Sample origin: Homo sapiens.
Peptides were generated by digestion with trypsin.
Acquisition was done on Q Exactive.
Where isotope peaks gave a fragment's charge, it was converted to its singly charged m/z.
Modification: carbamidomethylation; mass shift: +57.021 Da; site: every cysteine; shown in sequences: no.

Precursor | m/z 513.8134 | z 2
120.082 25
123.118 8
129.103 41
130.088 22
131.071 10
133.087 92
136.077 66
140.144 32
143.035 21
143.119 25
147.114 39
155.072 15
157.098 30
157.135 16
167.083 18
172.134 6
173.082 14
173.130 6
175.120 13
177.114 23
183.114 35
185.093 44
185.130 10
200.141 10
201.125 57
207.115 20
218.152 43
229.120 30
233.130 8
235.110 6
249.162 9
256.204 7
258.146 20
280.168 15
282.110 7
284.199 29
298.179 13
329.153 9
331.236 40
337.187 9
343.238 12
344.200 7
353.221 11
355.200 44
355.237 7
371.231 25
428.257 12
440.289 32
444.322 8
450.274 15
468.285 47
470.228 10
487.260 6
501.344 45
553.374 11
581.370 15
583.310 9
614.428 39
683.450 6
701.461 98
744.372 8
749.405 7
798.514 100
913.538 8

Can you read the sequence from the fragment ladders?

Precursor (2+) at m/z 513.8134: neutral mass 1025.612 Da.

y fragments, read from the C-terminus, starting with one water and one proton (19.018):
y1 147.114: +128.096 = K
y2 218.152: +71.038 = A
y3 331.236: +113.084 = L/I
y4 444.322: +113.086 = L/I
y5 501.344: +57.022 = G
y6 614.428: +113.084 = L/I
y7 701.461: +87.033 = S
y8 798.514: +97.053 = P
y9 913.538: +115.024 = D
End of the y ladder to MH+: 113.08 = L/I

b series, reading in from the N-terminus, initial value a proton (1.007):
b2 229.120: +228.113 = a gap that fits D + L/I, or E + V, or M + P (order open)
b? 583.310: +354.190 = an open gap

Peptide: IDPSLGIIAK | calculated mass: 1025.612 Da. Note that the steps do not separate L from I.

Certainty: 99%
Interpreted peaks: y1-H2O at 129.103, y1-NH3 at 130.088, y1 at 147.114, y2-H2O at 200.141, a2 at 201.125, y2 at 218.152, b2 at 229.120, SLG internal at 258.146, LGI internal at 284.199, a3 at 298.179, y3 at 331.236, PSLG internal at 355.200, GIIA internal at 355.237, SLGI internal at 371.231, y4 at 444.322, PSLGI internal at 468.285, y5 at 501.344, PSLGII internal at 581.370, b6 at 583.310, y6 at 614.428, y7-H2O at 683.450, y7 at 701.461, y8 at 798.514, y9 at 913.538